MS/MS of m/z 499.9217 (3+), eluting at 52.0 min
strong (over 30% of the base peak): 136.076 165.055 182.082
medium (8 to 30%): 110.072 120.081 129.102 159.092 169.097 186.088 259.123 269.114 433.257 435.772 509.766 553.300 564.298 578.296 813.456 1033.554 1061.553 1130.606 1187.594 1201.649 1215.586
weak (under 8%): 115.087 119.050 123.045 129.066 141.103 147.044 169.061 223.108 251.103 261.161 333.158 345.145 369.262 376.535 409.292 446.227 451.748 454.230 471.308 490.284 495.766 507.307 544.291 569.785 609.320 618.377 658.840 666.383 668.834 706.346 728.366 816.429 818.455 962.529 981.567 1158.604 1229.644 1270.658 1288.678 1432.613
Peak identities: Y immonium 136.076; W immonium 159.092; y1 182.082; y2-H2O 251.103; y2 269.114; b3 433.257; b4 490.284; b8^2 495.766; b5 618.377; b12^2 658.840; a9 1033.554; b9 1061.553; a10 1130.606; b10 1158.604; a11 1201.649; b11 1229.644
Matches: {"RYLGKEGWAPASY": "99%"}
Modified residues: none
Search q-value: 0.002
From protein: SH3 and PX domain-containing protein 2A (SH3PXD2A, Q5TCZ1)
Residues: 307-319
Protein's organism: Homo sapiens
Measured neutral mass: 1496.743 Da
Residues whose order the peaks leave open: R1-L3, E6-W8

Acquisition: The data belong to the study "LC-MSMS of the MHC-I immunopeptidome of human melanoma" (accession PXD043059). The sample originates from Homo sapiens. The sample: extract: MHC class I immunoprecipitated peptides. These peptides were analyzed without prior protease digestion. Measurements were performed with orbitrap as the instrument.